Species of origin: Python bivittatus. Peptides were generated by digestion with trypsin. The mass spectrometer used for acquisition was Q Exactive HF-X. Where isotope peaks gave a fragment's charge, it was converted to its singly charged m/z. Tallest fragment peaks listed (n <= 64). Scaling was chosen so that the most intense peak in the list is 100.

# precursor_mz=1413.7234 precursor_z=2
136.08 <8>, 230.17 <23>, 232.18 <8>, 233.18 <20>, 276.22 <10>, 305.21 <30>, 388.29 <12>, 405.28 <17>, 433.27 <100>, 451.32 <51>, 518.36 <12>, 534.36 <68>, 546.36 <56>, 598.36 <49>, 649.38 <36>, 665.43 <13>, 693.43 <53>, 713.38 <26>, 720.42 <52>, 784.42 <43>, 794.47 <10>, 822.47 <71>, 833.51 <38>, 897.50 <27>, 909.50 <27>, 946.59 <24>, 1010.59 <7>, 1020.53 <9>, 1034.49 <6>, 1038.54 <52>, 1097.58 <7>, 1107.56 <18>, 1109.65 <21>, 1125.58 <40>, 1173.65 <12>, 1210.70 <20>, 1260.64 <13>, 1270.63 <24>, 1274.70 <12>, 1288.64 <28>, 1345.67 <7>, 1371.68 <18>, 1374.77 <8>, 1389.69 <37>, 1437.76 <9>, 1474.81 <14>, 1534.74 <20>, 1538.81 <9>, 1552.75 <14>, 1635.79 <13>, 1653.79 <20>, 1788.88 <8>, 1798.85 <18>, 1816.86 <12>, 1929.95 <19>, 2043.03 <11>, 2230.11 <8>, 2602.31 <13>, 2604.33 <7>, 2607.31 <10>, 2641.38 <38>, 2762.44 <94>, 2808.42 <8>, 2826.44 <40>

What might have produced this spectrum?
[TMTpro]-QLFESESYTYTYLLADM[Oxidation]K[TMTpro] [99%]

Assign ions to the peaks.
136.08: immonium Y; 305.21: cleaved tag; 405.28: a1; 433.27: b1; 451.32: y1; 518.36: a2; 534.36: y2-CH4SO; 546.36: b2; 598.36: y2; 649.38: y3-CH4SO; 665.43: a3; 693.43: b3; 713.38: y3; 720.42: y4-CH4SO; 784.42: y4; 794.47: a4; 822.47: b4; 833.51: y5-CH4SO; 897.50: y5; 909.50: b5; 946.59: y6-CH4SO; 1010.59: y6; 1020.53: b6-H2O; 1038.54: b6; 1097.58: a7; 1107.56: b7-H2O; 1109.65: y7-CH4SO; 1125.58: b7; 1173.65: y7; 1210.70: y8-CH4SO; 1260.64: a8; 1270.63: b8-H2O; 1274.70: y8; 1288.64: b8; 1371.68: b9-H2O; 1389.69: b9; 1437.76: y9; 1474.81: y10-CH4SO; 1534.74: b10-H2O; 1538.81: y10; 1552.75: b10; 1635.79: b11-H2O; 1653.79: b11; 1788.88: a12; 1798.85: b12-H2O; 1816.86: b12; 1929.95: b13; 2043.03: b14; 2826.44: prec